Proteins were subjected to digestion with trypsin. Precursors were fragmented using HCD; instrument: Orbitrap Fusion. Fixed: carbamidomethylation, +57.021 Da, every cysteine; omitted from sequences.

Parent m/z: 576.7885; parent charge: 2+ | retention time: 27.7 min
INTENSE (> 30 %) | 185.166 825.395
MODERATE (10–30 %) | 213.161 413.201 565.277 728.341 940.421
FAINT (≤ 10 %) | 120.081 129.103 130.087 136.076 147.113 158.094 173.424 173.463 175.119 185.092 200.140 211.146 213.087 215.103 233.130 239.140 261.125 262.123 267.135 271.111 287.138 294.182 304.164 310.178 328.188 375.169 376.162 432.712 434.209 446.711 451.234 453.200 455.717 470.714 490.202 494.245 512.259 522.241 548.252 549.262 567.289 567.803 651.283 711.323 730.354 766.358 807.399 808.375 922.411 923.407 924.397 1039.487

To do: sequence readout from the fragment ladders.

Converting the precursor at m/z 576.7885 (2+) to neutral mass gives 1151.562 Da.

y series, C-terminal end first, starting from the mass of water plus a proton (19.018):
y1 175.119: +156.101 = R
y2 304.164: +129.045 = E
y3 451.234: +147.070 = F
y4 565.277: +114.043 = N
y5 728.341: +163.064 = Y
y6 825.395: +97.054 = P
y7 940.421: +115.026 = D
y8 1039.487: +99.066 = V
Beyond the last y ion, up to the whole peptide (MH+): 113.08 = L/I

With a proton (1.007) as the starting point, the b ladder from the N-terminus reads:
b2 213.161: +212.154 = a mass that would fit L/I + V
b3 328.188: +115.027 = D

The matched peptide reads IVDPYNFER and has a calculated mass of 1151.561 Da. The steps do not tell L from I, so the letters chosen there are not shown by the ladders.

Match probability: 99%
Matched peaks: 175.119 is y_1, 304.164 is y_2, 451.234 is y_3, 565.277 is y_4, 728.341 is y_5, 825.395 is y_6, 413.201 is y_6++, 940.421 is y_7, 470.714 is y_7++, 1039.487 is y_8, 213.161 is b_2, 328.188 is b_3, 158.094 is y_1-NH3, 287.138 is y_2-NH3, 434.209 is y_3-NH3, 548.252 is y_4-NH3, 808.375 is y_6-NH3, 922.411 is y_7-H2O, 310.178 is b_3-H2O, 185.166 is a_2, 185.092 is int. DP-CO, 213.087 is int. DP, 215.103 is int. VD, 233.130 is int. PY-CO, 261.125 is int. PY, 375.169 is int. PYN, 522.241 is int. PYNF, 651.283 is int. PYNFE, 120.081 is Imm-F, 136.076 is Imm-Y